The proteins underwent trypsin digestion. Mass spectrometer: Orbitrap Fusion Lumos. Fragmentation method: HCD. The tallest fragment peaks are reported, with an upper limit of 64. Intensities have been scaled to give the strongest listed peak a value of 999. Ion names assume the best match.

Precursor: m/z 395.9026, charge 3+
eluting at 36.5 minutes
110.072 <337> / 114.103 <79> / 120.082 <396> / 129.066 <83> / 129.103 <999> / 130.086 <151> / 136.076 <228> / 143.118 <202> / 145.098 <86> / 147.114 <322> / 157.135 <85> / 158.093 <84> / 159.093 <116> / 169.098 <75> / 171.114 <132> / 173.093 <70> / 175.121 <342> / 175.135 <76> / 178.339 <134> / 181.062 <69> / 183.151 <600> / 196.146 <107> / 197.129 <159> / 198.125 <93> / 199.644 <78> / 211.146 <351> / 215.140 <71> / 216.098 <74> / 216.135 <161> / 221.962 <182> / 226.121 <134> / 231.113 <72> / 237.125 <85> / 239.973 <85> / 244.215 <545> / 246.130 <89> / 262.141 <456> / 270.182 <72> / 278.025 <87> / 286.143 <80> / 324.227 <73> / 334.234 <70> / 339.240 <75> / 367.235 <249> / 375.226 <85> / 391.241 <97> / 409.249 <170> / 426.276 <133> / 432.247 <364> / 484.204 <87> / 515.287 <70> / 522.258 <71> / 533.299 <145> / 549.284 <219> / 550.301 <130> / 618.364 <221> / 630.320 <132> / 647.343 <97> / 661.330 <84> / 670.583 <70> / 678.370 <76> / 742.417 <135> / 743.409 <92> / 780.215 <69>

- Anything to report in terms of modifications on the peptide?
  No.

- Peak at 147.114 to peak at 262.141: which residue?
  Gap 115.027: aspartate (D), residue mass 115.027.

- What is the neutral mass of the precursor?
  From (m/z − 1.00728) × 3 we get 1184.686 Da.

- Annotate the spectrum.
  * 147.114 = y(1)
* 262.141 = y(2)
* 375.226 = y(3)
* 432.247 = y(4)
* 533.299 = y(5)
* 647.343 = y(6)
* 216.135 = b(2)
* 426.276 = b(4)
* 270.182 = b(5)++
* 129.103 = y(1)-H2O
* 130.086 = y(1)-NH3
* 515.287 = y(5)-H2O
* 742.417 = y(7)-H2O
* 198.125 = b(2)-H2O
* 409.249 = b(4)-NH3
* 286.143 = internal GLD
* 339.240 = internal KPI

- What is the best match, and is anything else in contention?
  SKPILNTGLDK 99%